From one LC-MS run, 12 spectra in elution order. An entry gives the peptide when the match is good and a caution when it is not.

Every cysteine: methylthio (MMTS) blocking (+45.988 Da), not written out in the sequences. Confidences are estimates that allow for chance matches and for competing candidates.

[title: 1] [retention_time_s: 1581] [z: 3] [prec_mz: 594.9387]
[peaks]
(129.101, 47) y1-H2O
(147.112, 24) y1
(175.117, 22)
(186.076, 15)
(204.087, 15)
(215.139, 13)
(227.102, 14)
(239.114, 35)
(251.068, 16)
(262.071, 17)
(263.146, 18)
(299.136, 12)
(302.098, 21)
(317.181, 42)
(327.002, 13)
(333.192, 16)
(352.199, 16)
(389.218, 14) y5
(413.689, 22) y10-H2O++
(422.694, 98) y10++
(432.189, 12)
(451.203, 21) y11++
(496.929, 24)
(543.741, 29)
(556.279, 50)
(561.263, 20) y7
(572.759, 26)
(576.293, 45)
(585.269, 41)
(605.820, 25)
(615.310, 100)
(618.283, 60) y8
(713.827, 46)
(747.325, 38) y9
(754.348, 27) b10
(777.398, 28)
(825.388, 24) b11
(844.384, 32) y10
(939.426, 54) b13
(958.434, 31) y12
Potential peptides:
#1 GKGPGGDGGAAGGPEGGN(deam)GAGGK (85%)
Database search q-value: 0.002 | Organism: Heligmosomoides polygyrus

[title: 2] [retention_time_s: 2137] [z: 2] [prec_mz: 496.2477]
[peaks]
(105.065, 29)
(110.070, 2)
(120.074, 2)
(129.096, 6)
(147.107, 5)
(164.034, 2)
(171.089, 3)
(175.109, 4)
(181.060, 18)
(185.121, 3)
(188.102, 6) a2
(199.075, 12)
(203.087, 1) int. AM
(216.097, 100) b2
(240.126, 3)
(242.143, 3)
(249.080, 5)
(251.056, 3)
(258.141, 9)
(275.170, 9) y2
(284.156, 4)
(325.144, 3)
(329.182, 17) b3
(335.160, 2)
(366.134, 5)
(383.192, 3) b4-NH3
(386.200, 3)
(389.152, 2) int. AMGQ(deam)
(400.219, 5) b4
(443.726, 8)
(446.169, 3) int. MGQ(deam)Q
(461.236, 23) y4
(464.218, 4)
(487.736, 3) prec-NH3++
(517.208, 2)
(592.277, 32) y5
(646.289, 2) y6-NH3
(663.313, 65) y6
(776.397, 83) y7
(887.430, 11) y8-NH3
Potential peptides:
#1 SQLAMGQ(deam)QK (90%)
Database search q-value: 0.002

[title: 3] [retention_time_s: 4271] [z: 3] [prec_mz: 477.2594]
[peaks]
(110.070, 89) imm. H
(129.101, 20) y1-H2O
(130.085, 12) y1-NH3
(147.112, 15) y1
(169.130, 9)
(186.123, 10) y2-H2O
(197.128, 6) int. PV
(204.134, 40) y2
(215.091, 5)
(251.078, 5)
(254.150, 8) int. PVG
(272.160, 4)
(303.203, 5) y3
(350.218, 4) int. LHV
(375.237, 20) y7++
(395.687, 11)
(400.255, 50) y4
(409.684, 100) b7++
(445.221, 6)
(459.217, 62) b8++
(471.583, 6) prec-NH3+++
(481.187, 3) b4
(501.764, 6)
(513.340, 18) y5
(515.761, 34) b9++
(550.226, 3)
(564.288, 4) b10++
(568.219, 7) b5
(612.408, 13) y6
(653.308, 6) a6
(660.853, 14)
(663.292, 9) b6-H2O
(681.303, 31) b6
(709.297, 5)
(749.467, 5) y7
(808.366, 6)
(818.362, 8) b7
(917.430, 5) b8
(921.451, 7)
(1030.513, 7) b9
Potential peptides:
#1 HT(-h2o)MESLHVIPVGK (55%)
#2 HTME(-h2o)SLHVIPVGK (20%)
#3 HTMES(-h2o)LHVIPVGK (10%)
These differ only in where the modification sits.

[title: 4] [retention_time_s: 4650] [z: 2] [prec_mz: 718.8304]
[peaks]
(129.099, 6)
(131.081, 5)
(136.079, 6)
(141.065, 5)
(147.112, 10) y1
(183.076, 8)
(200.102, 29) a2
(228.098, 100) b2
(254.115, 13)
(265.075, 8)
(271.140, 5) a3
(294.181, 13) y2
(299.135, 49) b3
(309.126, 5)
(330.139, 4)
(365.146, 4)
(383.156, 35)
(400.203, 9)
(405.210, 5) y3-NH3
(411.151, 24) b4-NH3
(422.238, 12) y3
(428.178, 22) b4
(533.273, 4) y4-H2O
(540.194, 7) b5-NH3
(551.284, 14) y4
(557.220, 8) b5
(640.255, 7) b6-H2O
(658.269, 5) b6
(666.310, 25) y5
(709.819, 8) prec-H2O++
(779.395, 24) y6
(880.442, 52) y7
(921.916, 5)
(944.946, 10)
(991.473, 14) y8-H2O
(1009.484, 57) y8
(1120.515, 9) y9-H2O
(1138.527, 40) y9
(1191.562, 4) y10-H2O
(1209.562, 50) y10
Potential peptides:
#1 (+26)-SNAEETLDEQFK (80%)

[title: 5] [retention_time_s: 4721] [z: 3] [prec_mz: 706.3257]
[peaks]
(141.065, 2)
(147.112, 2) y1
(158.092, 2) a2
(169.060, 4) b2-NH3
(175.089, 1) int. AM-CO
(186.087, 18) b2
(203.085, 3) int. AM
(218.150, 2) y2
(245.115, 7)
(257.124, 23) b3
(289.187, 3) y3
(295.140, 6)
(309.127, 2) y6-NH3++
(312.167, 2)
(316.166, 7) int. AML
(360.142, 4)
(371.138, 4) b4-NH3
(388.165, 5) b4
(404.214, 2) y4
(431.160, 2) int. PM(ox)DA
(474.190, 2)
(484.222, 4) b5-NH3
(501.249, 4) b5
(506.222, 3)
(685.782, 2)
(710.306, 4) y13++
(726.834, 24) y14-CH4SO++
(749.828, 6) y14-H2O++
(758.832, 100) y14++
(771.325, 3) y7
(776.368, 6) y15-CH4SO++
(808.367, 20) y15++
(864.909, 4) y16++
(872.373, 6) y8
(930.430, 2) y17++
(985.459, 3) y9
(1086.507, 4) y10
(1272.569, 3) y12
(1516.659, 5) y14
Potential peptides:
#1 ANAMLVPM(ox)DATITHDDDAAK picked at isotope +1 (95%)
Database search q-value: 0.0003 | Organism: Heligmosomoides polygyrus

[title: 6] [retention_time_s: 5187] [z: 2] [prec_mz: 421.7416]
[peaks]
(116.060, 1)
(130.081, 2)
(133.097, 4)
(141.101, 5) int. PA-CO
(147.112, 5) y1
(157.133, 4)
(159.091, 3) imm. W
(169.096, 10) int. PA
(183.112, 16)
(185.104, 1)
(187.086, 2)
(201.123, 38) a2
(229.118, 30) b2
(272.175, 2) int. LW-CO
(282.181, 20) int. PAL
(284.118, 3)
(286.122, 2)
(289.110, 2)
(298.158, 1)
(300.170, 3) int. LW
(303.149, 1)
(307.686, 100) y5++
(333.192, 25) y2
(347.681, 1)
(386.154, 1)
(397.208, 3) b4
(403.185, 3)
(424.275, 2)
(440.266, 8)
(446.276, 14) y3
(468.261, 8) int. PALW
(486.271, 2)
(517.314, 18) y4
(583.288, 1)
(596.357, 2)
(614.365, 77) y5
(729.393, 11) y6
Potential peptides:
#1 LDPALWK (99%)
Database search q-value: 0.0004 | Organism: Heligmosomoides polygyrus

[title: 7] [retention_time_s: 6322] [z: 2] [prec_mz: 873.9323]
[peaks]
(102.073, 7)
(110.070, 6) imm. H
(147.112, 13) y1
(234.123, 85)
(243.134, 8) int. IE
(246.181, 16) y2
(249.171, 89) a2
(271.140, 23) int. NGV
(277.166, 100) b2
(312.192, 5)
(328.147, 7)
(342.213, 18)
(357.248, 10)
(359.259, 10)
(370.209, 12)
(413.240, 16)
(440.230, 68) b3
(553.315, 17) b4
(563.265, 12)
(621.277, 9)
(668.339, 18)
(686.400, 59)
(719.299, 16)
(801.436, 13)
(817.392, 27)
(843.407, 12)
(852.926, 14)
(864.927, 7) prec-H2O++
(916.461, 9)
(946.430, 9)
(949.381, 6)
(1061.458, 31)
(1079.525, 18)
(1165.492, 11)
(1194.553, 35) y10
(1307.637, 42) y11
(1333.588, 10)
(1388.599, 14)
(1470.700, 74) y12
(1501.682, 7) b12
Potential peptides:
#1 (+26)-HLYIEEKLCENGVK (20%)
#2 (+26)-HYLIEEKLCENGVK (15%)
These differ by one swap of neighbours.

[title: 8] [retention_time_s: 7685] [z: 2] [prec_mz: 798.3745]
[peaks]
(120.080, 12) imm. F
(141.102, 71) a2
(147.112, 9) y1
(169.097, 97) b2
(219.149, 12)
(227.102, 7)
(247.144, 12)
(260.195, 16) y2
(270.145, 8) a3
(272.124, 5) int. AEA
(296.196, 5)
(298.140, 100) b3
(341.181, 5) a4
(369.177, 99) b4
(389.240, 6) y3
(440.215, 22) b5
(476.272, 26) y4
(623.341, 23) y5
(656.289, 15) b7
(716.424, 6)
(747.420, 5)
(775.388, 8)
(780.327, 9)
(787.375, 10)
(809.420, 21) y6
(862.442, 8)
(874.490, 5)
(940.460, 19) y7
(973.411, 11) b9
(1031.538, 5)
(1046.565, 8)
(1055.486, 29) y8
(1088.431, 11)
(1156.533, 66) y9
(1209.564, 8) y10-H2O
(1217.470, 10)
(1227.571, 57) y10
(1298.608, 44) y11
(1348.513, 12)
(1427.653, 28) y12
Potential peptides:
#1 (+26)-AAEAATDMWFSELK (90%)
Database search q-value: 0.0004 | Organism: Heligmosomoides polygyrus

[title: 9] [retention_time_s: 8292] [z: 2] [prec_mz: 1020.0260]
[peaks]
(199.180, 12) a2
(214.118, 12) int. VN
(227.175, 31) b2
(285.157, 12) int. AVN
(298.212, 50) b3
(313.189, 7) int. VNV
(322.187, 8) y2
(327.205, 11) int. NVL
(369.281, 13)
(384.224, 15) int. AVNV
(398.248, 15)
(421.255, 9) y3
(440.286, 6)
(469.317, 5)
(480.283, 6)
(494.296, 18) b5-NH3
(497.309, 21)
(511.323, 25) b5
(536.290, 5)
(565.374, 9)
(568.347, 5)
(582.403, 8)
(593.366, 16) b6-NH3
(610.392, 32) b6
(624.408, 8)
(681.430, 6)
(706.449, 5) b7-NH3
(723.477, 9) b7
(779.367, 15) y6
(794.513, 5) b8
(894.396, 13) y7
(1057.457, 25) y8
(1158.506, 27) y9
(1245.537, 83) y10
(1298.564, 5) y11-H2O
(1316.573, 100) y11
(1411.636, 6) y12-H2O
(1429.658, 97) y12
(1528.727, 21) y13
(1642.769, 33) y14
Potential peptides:
#1 LLAVNVLASTYDNEDVFR (99%)
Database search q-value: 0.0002 | Organism: Heligmosomoides polygyrus

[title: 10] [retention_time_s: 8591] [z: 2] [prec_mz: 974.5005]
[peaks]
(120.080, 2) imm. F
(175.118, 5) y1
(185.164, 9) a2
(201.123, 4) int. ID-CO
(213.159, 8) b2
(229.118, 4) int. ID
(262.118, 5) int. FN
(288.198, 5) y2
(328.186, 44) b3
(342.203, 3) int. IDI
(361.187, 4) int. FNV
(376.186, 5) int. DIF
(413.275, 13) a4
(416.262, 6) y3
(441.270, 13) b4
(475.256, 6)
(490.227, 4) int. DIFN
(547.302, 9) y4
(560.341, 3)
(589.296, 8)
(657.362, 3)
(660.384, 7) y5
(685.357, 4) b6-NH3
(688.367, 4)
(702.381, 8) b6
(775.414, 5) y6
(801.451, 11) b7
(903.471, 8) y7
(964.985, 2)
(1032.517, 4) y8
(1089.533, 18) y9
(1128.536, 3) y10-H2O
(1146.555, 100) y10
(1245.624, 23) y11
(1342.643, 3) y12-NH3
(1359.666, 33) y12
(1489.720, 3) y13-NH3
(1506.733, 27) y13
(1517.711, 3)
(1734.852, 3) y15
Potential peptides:
#1 VIDIFNVGGEQDIMQLR picked at isotope +1 (90%)
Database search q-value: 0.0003

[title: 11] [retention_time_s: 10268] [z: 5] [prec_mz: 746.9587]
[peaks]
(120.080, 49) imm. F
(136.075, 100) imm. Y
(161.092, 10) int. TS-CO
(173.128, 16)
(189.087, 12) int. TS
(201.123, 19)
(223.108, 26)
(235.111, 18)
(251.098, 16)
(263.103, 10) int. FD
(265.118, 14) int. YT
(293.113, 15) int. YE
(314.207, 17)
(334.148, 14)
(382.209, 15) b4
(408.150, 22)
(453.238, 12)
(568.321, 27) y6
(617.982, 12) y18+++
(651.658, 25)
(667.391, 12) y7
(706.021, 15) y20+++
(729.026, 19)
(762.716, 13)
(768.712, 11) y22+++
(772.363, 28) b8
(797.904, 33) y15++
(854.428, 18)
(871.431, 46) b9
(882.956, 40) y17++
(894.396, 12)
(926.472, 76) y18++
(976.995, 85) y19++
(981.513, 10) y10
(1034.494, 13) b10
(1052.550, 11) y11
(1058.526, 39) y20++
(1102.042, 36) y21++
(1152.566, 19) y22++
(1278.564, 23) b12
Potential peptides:
#1 GPVQAGFDVYEDFTSYTSGIYEHLAGEQVGGHAVK picked at isotope +2 (99%)
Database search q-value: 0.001 | Organism: Heligmosomoides polygyrus

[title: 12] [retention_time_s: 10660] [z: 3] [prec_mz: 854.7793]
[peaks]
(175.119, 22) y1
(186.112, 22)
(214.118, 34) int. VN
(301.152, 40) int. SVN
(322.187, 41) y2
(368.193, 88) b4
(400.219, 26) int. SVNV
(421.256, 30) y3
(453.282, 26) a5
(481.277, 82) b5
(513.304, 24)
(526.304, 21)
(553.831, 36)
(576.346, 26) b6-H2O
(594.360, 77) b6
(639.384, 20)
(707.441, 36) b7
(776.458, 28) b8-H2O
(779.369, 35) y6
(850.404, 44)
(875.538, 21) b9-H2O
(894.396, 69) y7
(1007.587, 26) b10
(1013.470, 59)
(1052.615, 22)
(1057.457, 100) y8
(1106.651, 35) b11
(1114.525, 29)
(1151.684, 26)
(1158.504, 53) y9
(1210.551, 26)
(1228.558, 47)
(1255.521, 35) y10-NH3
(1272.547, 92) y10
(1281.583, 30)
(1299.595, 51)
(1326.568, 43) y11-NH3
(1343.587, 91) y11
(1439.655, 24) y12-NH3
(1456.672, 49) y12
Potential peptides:
#1 (+26)-LGNGLLLSVNVLANTYDNEDVFR (60%)

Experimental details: This sample is of Heligmosomoides polygyrus bakeri origin. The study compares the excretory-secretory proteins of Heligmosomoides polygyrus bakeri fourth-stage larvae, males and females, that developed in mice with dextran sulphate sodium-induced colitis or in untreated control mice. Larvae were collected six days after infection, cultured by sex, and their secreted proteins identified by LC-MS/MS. Conditions of this sample: material: excretory-secretory products; time: L4 stage (6 days post infection). Protease: trypsin. Instrument | LTQ Orbitrap Elite.